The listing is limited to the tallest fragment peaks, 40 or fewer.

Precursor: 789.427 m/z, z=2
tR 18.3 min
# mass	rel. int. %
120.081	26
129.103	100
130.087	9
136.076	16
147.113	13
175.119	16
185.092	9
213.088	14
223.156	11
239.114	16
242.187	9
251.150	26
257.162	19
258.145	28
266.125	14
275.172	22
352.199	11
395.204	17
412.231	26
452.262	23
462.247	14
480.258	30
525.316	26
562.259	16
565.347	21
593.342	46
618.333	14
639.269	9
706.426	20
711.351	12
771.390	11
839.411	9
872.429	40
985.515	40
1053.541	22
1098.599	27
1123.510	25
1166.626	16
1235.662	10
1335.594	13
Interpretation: AGLTHIITMDLHQK [low]; or AGLTHLITMDLHQK [low]
Leucine and isoleucine cannot be told apart here.
Peaks accounted for (first sequence): 129.103 [y1-H2O], 130.087 [y1-NH3], 147.113 [y1], 223.156 [HI-CO internal], 239.114 [TH internal], 251.150 [HI internal], 257.162 [y2-H2O], 258.145 [y2-NH3], 266.125 [HQ internal], 275.172 [y2], 352.199 [LTH internal], 395.204 [y3-NH3], 412.231 [y3], 452.262 [a5], 462.247 [b5-H2O], 480.258 [b5], 525.316 [y4], 565.347 [a6], 593.342 [b6], 618.333 [y10^2], 706.426 [b7], 771.390 [y6], 872.429 [y7], 985.515 [y8], 1053.541 [b10], 1098.599 [y9], 1166.626 [b11], 1235.662 [y10]

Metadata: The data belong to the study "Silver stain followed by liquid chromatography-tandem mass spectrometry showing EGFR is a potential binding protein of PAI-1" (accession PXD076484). This sample is of Homo sapiens origin. Recorded for this sample: strain: Panc-1; material: pancreatic ductal adenocarcinoma cells; treatment: pull-down with bait Flag-PAI-1; extract: anti-Flag immunoprecipitate. Proteolysis: trypsin. Recorded with HCD fragmentation (instrument: Q Exactive Plus).